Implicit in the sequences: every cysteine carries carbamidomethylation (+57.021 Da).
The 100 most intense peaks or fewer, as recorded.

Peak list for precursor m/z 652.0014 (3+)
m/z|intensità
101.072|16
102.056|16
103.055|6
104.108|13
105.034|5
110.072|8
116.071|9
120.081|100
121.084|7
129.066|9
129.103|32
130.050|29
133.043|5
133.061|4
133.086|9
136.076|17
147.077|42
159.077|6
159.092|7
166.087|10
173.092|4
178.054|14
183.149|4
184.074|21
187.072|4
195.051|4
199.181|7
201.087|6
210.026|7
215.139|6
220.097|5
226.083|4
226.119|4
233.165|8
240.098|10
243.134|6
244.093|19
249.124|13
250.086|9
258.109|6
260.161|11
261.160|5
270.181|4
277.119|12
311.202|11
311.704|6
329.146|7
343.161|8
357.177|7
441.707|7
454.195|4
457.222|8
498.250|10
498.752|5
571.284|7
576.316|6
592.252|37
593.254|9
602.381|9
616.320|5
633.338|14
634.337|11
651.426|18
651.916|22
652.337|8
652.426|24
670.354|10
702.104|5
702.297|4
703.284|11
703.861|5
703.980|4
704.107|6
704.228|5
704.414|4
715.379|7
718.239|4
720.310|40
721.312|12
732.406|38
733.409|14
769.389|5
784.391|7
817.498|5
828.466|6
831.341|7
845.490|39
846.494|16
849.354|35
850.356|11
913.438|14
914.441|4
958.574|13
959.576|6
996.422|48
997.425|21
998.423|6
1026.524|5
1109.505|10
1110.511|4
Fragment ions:
250.086 → y2 +CA
592.252 → y5 +GRE
720.310 → y6 +Q
849.354 → y7 +E
996.422 → y8 +F
1109.505 → y9 +I
576.316 → b5
633.338 → b6 +G
732.406 → b7 +V
845.490 → b8 +L
958.574 → b9 +I
702.297 → y6-18
703.284 → y6-17
831.341 → y7-18
226.119 → b2-17
715.379 → b7-17
828.466 → b8-17
704.414 → a7
817.498 → a8
233.165 → internal-IF-28
240.098 → internal-EQ-18
249.124 → internal-FE-28
258.109 → internal-EQ
261.160 → internal-IF
270.181 → internal-LGV
277.119 → internal-FE
101.072 → Imm-Q
102.056 → Imm-E
120.081 → Imm-F
133.043 → Imm-C(cam)
136.076 → Imm-Y
121.084 → Imm-F 13C
593.254 → y5 13C
634.337 → b6 13C
721.312 → y6 13C
733.409 → b7 13C
846.494 → b8 13C
850.356 → y7 13C
959.576 → b9 13C
997.425 → y8 13C
998.423 → y8 13C2
1110.511 → y9 13C
Proposed peptide: KNYGLGVLIFEQGRECA
Probability: 0.99
Mods: only the fixed ones
Formula: C86H136N24O26S
Calculated monoisotopic mass: 1952.9778 Da
Bond coverage: 9 of 16
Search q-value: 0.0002
Order not fixed by the main ion series: K1-L5, G13-E15, C16-A17
Apparently also in the isolation window: KQQDAVNELAEQVDQLQ [z=3] - y1 147.077, y2 260.161, b5 571.284, b6 670.354, b7 784.391, b8 913.438, b9 1026.524

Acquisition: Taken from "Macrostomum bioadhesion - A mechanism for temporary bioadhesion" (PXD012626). The sample under study is from Macrostomum lignano. Experimental condition: strain: DV1; material: tail tissue; extract: deglycosylated. The digestion used Lys-N. Instrument used: Q Exactive. Fragmentation used: HCD.